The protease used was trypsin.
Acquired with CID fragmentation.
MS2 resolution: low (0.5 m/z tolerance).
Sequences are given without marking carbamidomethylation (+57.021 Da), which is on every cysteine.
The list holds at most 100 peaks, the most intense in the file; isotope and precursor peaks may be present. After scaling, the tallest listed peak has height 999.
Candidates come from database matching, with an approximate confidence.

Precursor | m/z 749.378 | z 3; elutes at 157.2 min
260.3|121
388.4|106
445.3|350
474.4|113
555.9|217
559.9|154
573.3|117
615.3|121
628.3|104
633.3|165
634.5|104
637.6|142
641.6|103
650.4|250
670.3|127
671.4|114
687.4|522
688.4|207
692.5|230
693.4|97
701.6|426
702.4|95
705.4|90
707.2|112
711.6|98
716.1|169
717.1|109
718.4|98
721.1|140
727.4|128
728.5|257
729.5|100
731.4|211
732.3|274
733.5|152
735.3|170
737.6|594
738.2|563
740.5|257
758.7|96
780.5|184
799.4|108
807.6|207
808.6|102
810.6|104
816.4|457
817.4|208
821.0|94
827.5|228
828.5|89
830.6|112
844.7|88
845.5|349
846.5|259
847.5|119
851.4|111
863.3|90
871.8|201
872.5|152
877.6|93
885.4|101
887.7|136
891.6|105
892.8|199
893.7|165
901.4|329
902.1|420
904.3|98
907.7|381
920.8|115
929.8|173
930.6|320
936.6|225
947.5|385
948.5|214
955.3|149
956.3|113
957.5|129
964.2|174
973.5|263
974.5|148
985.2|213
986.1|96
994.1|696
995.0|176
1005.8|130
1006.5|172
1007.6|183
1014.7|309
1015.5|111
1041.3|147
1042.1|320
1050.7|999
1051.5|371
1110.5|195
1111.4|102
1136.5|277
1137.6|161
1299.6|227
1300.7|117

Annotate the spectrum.
y2 +LK 260.3; y3 +Q 388.4; y4 +G 445.3; y5 +Q 573.3; y6 +N 687.4; y7 +E 816.4; y8 +M 947.5; y8^2+ 474.4; y9 +Y 1110.5; y9^2+ 555.9; y11^2+ +QY 701.6; y13^2+ +LV 807.6; y15^2+ +AE 907.7; y16^2+ +L 964.2; y17^2+ +T 1014.7; b6 633.3; b8 +LV 845.5; b9 +Q 973.5; b10 +Y 1136.5; b11 +Y 1299.6; b11^2+ 650.4; b12^2+ +M 716.1; b13^2+ +E 780.5; b15^2+ +NQ 901.4; b17^2+ +GQ 994.1; b18^2+ +L 1050.7; y7-NH3 799.4; b6-H2O 615.3; b8-H2O 827.5; a7 718.4; y6 isotope 688.4; y7 isotope 817.4; b8-H2O isotope 828.5; y8 isotope 948.5; b9 isotope 974.5; y9 isotope 1111.4; b10 isotope 1137.6; b11 isotope 1300.7

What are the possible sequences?
FATLAELVQYYMENQGQLK (confident, 99%)

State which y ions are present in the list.
y2, y3, y4, y5, y6, y7, y8, y9, y11, y13, y15, y16 and y17.

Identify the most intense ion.
Assignment for m/z 1050.7: b18^2+, i.e. the first 18 residues (FATLAELVQYYMENQGQL), charge 2+.

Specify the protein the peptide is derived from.
protein-tyrosine-phosphatase (CGI_10024646, K1RKL1), residues 275 to 293 (not unique: other genes encoding it, 3).